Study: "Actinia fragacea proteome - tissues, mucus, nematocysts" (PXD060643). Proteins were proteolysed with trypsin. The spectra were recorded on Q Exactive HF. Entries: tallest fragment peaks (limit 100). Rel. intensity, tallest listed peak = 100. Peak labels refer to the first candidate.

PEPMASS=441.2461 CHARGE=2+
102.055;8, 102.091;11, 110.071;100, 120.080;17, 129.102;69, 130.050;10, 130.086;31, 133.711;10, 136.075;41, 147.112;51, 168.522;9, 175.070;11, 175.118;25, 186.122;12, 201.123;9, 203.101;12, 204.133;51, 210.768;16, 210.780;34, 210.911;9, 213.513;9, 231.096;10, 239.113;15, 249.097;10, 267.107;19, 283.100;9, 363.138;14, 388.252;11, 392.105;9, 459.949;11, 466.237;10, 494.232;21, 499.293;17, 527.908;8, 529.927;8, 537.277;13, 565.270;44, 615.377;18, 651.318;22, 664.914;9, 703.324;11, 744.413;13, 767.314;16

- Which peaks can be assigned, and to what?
  110.07 immonium H, 129.10 y1-H2O, 204.13 y2, 147.11 y1, 565.27 b5, 130.09 y1-NH3, 494.23 b4, 267.11 b2, 615.38 y6, 239.11 a2, 363.14 b3-H2O, 537.28 a5, 744.41 y7, 186.12 y2-H2O, 388.25 y4, 466.24 a4, 249.10 b2-H2O, 102.06 immonium E

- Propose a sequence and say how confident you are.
  HENLALGK (confident, 99%)

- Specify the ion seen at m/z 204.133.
  The ion at m/z 204.133 is y2, corresponding to the last 2 residues (GK), charge 1+.

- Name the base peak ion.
  Peak m/z 110.071 -> immonium H: the immonium ion of histidine.